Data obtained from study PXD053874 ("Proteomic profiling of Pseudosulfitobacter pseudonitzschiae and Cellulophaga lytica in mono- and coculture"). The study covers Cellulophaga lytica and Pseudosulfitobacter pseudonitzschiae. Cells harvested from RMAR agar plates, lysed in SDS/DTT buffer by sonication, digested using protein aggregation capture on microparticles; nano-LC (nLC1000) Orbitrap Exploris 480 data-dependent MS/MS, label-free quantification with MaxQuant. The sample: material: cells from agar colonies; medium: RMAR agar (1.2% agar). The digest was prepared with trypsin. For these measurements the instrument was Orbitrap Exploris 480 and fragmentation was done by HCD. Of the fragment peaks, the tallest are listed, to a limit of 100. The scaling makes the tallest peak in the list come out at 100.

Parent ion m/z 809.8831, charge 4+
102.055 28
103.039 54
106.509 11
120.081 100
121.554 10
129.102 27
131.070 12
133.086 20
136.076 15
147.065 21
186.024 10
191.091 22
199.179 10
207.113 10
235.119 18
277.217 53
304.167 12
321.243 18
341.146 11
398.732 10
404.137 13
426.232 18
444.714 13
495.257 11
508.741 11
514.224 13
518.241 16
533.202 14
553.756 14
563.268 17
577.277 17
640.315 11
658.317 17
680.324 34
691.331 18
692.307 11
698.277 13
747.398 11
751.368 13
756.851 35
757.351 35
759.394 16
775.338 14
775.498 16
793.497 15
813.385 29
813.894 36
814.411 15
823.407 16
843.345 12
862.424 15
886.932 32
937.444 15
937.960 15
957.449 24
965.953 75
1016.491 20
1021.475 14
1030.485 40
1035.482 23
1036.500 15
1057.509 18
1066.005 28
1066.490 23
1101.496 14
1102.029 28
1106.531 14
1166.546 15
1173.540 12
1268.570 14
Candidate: VGFMQETLEAAEGTFIMIDHHQAPSDYAK
Certainty: confident
Could also be: none
Elemental formula: C143H214N36O46S2 | Theoretical neutral mass: 3235.4954 Da | Precursor mass error: +2.4 ppm | Share of listed intensity explained: 55% | Cleavages seen: 17 of 28 | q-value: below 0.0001 | Measured neutral mass: 3235.503 Da | Residues the ladder does not order: V1-F3, M4-Q5, T7-E9, H21-Q22, P24-K29
Fragment ions: 102.055 immonium E; 120.081 immonium F; 129.102 a2+; 136.076 immonium Y; 304.167 b3+; 508.741 y9++; 563.268 b5+; 577.277 y10++; 680.324 y6+; 691.331 y12++; 692.307 b6+; 751.368 y7+; 756.851 y13++; 757.351 y13++ M+1; 775.338 b7-H2O+; 813.385 y14++; 813.894 y14++ M+1; 886.932 y15++; 937.444 y16++; 957.449 y17-NH3++; 965.953 y17++; 1016.491 y9+; 1021.475 y18-H2O++; 1030.485 y18++; 1035.482 b9+; 1066.005 y19++; 1101.496 y20++; 1102.029 b20-H2O++; 1106.531 b10+; 1268.570 y11+